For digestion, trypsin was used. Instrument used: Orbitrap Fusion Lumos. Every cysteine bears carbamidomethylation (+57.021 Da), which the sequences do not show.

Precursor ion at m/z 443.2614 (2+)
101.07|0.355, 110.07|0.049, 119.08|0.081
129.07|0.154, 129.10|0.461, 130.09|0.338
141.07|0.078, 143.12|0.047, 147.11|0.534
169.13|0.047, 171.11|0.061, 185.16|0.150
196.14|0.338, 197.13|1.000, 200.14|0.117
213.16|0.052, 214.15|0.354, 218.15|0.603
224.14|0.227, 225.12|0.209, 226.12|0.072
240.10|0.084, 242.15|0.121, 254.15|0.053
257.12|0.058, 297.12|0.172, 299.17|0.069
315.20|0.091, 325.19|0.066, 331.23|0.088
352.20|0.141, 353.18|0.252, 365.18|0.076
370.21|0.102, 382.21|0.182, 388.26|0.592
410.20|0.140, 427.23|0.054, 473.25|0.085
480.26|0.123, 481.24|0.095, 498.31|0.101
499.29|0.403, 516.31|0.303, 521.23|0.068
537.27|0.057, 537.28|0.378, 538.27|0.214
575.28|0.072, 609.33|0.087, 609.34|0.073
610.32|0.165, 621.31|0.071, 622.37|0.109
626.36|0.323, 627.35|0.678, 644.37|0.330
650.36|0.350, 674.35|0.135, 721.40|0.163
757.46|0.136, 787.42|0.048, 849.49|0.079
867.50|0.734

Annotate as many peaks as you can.
y1 +K (147.11); y2 +A (218.15); y3 +L (331.23); y4 +G (388.26); y5 +Q (516.31); y6 +Q (644.37); y7 +L (757.46); b2 +QL (242.15); b3 +Q (370.21); y1-H2O (129.10); y1-NH3 (130.09); y2-H2O (200.14); y5-NH3 (499.29); y6-NH3 (627.35); b2-H2O (224.14); b2-NH3 (225.12); b3-H2O (352.20); b3-NH3 (353.18); b4-H2O (480.26); b4-NH3 (481.24); b5-H2O (537.28); b5-NH3 (538.27); b6-H2O (650.36); b7-H2O (721.40); a1 (101.07); a2 (214.15); GL-CO internal (143.12); GL internal (171.11); QQ internal (257.12); QGL internal (299.17); LQQG internal (427.23)

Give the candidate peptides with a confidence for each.
QLQQGLAK, probability 0.99

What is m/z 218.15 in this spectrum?
The signal at m/z 218.15 is annotated y2: the last 2 residues (AK), charge 1+.

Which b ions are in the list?
b2 and b3.

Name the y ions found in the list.
y1, y2, y3, y4, y5, y6 and y7.